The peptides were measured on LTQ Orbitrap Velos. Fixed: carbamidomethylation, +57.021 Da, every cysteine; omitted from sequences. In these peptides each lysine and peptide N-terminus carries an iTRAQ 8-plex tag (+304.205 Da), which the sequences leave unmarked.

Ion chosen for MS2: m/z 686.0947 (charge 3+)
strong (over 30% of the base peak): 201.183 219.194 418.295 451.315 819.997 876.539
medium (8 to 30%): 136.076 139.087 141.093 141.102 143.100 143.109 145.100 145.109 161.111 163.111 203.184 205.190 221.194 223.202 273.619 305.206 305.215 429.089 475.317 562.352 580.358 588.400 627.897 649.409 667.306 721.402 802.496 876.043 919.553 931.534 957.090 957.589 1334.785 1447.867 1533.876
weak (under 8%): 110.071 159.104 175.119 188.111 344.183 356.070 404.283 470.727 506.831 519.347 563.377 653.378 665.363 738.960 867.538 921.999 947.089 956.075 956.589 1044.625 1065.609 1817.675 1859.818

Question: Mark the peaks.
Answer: 451.315 = y(1) +K; 580.358 = y(2) +E; 506.831 = y(3)^2 +K; 563.377 = y(4)^2 +L; 627.897 = y(5)^2 +E; 819.997 = y(9)^2; 418.295 = b(1) +I; 475.317 = b(2) +G; 588.400 = b(3) +L; 802.496 = b(5) +VD; 931.534 = b(6) +E; 1044.625 = b(7) +L; 738.960 = b(8)^2 +K; 562.352 = y(2)-18; 305.215 = tag ion

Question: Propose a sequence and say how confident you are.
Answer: IGLVDELKEK
Estimated probability: 0.99
Not ruled out: none in contention

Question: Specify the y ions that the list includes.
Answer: y1, y2, y3, y4, y5 and y9.

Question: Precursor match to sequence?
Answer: The deviation from the calculated m/z of 686.0975 is -4.1 ppm.

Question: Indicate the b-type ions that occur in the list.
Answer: b1, b2, b3, b5, b6, b7 and b8.